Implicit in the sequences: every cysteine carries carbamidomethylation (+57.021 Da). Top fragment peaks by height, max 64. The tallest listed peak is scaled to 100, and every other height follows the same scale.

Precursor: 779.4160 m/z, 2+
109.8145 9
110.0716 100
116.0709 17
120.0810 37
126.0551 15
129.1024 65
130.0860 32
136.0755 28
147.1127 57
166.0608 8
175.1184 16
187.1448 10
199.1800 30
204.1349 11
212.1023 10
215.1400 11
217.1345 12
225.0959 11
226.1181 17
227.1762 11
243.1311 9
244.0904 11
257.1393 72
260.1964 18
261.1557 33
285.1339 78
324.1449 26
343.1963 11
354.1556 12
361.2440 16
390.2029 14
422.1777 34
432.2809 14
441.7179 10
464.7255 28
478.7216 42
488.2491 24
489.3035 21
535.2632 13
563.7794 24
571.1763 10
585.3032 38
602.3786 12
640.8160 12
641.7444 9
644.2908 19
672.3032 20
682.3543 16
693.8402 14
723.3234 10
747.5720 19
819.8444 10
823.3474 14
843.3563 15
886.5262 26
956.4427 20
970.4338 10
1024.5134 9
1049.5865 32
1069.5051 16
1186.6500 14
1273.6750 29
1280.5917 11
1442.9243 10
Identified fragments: 147.1127: y1+ | 260.1964: y2+ | 361.2440: y3+ | 432.2809: y4+ | 489.3035: y5+ | 602.3786: y6+ | 886.5262: y9+ | 1049.5865: y10+ | 1186.6500: y11+ | 1273.6750: y12+ | 285.1339: b2+ | 843.3563: b7+ | 422.1777: b7++ | 956.4427: b8+ | 478.7216: b8++ | 1069.5051: b9+ | 535.2632: b9++ | 563.7794: b10++ | 129.1024: y1-H2O+ | 130.0860: y1-NH3+ | 354.1556: b3-H2O+ | 1280.5917: b12-H2O+ | 640.8160: b12-H2O++ | 257.1393: a2+ | 187.1448: internal TI-CO | 199.1800: internal IL-CO | 215.1400: internal TI | 225.0959: internal SH | 227.1762: internal IL | 343.1963: internal LGAT | 110.0716: immonium H | 120.0810: immonium F | 136.0755: immonium Y
Assignment: HFSHYGNILGATIK, probability 0.99
Formula: C72H108N20O19
Mass error: +4.8 ppm
Protein match: RNA-binding protein, putative (PF3D7_1360900.1, C0H5J5)
Residues the ladder does not order: H1-F2, G6-N7

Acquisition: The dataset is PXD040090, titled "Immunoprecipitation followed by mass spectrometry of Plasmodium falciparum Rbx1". Sample species: Plasmodium falciparum 3D7. Sample details: genotype: episomal PfRbx1-myc expression; treatment: Myc-Trap immunoprecipitation; extract: anti-Myc immunoprecipitate eluate. The proteins had been digested by trypsin. MS/MS on Q Exactive HF, fragmentation by HCD.